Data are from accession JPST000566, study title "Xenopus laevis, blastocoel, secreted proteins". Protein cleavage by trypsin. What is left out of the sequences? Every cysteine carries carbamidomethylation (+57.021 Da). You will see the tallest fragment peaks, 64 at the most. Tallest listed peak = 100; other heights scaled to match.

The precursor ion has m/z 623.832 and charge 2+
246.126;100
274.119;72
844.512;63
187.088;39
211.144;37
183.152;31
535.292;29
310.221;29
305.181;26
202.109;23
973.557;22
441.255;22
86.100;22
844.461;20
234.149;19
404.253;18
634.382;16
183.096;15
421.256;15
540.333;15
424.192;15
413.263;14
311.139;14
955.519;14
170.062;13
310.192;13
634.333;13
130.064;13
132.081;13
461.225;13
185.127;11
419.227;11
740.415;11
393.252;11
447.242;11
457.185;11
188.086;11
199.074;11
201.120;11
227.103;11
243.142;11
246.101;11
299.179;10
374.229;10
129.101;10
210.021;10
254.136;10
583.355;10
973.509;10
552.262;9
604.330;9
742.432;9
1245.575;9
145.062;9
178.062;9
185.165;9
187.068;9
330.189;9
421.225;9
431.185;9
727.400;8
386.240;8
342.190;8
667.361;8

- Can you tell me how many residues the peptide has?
  The peptide has 11 residues.

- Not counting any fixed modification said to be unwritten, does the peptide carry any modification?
  Negative.

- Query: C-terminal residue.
  The residue is lysine (K).

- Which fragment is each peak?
  234.149 y2+, 305.181 y3+, 404.253 y4+, 535.292 y5+, 634.382 y6+, 374.229 y7++, 844.512 y8+, 973.557 y9+, 274.119 b2+, 129.101 y1-H2O+, 386.240 y4-H2O+, 955.519 y9-H2O+, 246.126 a2+, 310.221 int. PLV, 330.189 int. VMV, 441.255 int. PLVM, 540.333 int. PLVMV

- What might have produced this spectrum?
  SWEPLVMVASK (prob. 99%)

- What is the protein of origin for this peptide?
  LOC100101274 protein (cgl.2.L, Q5U4L0), residues 21 to 31.

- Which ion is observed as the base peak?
  The peak at m/z 246.126 is assigned to a2+, which represents the first 2 residues (SW), charge 1+, minus CO.